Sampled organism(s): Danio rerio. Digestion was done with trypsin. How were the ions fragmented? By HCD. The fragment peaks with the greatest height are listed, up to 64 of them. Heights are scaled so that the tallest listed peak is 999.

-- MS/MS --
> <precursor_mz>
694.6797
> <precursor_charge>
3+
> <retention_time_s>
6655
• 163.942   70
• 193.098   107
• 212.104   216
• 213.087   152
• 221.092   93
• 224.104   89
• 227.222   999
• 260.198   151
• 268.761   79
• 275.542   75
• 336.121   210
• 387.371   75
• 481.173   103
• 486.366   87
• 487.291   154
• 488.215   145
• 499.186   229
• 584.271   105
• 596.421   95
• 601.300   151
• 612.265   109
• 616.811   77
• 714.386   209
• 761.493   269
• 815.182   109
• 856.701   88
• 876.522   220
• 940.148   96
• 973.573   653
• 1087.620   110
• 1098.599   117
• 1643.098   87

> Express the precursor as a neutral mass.
Neutral mass = 3 × (m/z − 1.00728) = 2081.017 Da.

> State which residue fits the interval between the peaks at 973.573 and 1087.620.
gap=114.047; residue=asparagine (N); residue mass=114.043

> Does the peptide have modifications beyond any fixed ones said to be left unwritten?
No, none to report.

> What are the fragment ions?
[(193.10, "a2"), (212.10, "int. PN"), (213.09, "int. PD"), (221.09, "b2"), (260.20, "y2"), (336.12, "int. GYD"), (481.17, "b4-H2O"), (486.37, "y4"), (487.29, "y8 2+"), (488.22, "int. PDFQ"), (499.19, "b4"), (584.27, "a5"), (601.30, "int. PDFQL"), (612.27, "b5"), (714.39, "int. PDFQLL"), (761.49, "y6"), (876.52, "y7"), (973.57, "y8"), (1087.62, "y9")]

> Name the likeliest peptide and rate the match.
YGYDLNDGPNPDFQLLLK - very strong

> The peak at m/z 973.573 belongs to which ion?
m/z 973.573, ion y8, the last 8 residues (PDFQLLLK), charge 1+.